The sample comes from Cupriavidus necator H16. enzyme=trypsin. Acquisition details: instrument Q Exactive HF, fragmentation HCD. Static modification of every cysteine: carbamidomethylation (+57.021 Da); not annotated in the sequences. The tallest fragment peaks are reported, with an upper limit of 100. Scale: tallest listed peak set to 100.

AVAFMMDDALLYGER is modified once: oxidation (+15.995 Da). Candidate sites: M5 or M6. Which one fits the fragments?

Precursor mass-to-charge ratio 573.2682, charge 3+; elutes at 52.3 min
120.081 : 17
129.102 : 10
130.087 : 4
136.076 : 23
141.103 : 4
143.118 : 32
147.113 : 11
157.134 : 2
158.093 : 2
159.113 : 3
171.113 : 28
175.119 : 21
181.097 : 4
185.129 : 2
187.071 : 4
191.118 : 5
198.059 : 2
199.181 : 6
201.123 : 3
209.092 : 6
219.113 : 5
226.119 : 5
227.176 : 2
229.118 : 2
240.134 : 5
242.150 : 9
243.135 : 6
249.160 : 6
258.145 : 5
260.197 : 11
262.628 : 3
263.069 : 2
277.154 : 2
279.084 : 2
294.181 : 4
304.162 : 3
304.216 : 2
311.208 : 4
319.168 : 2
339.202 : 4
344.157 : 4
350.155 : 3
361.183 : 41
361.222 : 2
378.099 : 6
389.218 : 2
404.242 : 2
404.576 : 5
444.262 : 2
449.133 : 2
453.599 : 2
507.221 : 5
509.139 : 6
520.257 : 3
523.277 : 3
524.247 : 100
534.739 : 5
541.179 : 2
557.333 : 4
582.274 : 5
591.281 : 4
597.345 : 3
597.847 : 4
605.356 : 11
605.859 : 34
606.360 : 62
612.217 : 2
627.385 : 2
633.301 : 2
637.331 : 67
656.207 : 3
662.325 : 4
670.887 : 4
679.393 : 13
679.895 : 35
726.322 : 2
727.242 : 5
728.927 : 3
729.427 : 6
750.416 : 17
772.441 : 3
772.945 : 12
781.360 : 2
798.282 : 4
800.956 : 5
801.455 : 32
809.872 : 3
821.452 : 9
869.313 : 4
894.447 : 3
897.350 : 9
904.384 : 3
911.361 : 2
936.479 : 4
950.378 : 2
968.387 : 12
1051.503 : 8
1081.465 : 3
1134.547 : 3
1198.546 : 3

Answer: M6 (AVAFMM(ox)DDALLYGER). Supporting ion data: b5 at 520.257 and y10 at 1198.546. Fit: M6, not M5.

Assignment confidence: fairly confident
Ions assigned:
immonium F 120.081
immonium Y 136.076
a2 143.118
internal AL-CO 157.134
y1-NH3 158.093
b2 171.113
y1 175.119
y3 2+ 181.097
internal AL 185.129
internal DA 187.071
internal AF-CO 191.118
internal LL-CO 199.181
internal AF 219.113
internal LL 227.176
b3 242.150
internal LY-CO 249.160
y4 2+ 262.628
internal M(ox)D 263.069
internal LY 277.154
internal MM(ox) 279.084
y2 304.162
y5 2+ 319.168
y3-NH3 344.157
internal AFM 350.155
y3 361.183
a4 361.222
internal M(ox)DD 378.099
b4 389.218
internal M(ox)DDA 449.133
y4-NH3 507.221
internal MM(ox)DD 509.139
b5 520.257
y4 524.247
internal FMM(ox)D 541.179
y5 637.331
y6 750.416
y7 821.452
b8 897.350
b9-CH4SO 904.384
y8 936.479
b9-H2O 950.378
b9 968.387
y9 1051.503
b10 1081.465
y10-CH4SO 1134.547
y10 1198.546